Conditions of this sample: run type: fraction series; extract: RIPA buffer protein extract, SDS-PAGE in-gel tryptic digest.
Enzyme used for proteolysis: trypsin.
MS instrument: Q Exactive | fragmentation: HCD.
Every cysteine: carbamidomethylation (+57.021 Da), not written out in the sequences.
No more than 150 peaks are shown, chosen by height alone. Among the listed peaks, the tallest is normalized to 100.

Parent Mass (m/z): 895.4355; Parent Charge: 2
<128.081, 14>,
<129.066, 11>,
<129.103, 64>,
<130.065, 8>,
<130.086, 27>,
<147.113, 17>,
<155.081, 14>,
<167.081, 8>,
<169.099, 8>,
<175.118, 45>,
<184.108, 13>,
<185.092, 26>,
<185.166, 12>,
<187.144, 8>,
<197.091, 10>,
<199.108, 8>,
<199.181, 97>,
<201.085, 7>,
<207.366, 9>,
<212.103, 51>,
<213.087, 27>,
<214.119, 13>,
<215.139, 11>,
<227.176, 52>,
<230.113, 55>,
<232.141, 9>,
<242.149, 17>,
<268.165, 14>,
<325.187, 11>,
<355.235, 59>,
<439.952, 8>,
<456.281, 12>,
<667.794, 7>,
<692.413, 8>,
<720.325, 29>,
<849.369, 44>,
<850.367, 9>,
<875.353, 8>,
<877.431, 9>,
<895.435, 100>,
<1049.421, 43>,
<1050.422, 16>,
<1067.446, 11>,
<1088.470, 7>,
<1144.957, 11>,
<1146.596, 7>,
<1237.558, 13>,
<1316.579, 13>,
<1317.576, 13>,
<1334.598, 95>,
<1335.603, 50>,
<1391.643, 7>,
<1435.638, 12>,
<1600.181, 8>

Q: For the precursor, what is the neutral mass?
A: Take the m/z, subtract 1.00728, multiply what remains by 2, and you get 1788.856 Da.

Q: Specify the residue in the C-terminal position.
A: Arginine (R).

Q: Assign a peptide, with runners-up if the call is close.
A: IIQTPGLW(diox)ESESQNR
Certainty: 90%

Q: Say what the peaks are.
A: 175.118 [y1] | 720.325 [y6] | 849.369 [y7] | 1067.446 [y8] | 1237.558 [y10] | 1334.598 [y11] | 667.794 [y11 2+] | 1435.638 [y12] | 227.176 [b2] | 355.235 [b3] | 456.281 [b4] | 1049.421 [y8-H2O] | 1316.579 [y11-H2O] | 1317.576 [y11-NH3] | 199.181 [a2] | 895.435 [parent 2+] | 155.081 [internal-PG] | 199.108 [internal-TP] | 212.103 [internal-QT-H2O] | 230.113 [internal-QT] | 242.149 [internal-IQ] | 268.165 [internal-PGL] | 850.367 [y7 iso1] | 1050.422 [y8-H2O iso1] | 1335.603 [y11 iso1]